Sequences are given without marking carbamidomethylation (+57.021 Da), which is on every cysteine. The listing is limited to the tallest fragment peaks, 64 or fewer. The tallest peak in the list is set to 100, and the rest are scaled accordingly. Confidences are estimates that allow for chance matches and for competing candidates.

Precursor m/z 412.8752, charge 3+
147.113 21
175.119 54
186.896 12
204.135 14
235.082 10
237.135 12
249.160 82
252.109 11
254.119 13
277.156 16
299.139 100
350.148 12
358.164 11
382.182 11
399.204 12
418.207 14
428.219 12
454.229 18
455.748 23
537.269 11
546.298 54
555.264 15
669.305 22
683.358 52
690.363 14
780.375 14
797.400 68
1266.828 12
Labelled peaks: y1 at 147.113, y4 at 546.298, y5 at 683.358, y6 at 797.400, y6++ at 399.204, y7++ at 455.748, y6-NH3 at 780.375, a2 at 299.139, int YI-CO at 249.160, int NH at 252.109, int YI at 277.156
Candidate sequences:
1) YYINHNERK 0.99
Modified residues: none | Intensity explained: 63% | Backbone bonds with an ion: 5 of 8 | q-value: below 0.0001 | Protein's organism: Homo sapiens

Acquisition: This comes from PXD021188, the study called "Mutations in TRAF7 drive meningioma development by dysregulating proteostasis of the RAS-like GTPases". Origin (species): Homo sapiens. Conditions of this sample: material: primary meningeal cells; extract: tryptic digest, total proteome. Cleaved with trypsin. Instrument | Q Exactive HF.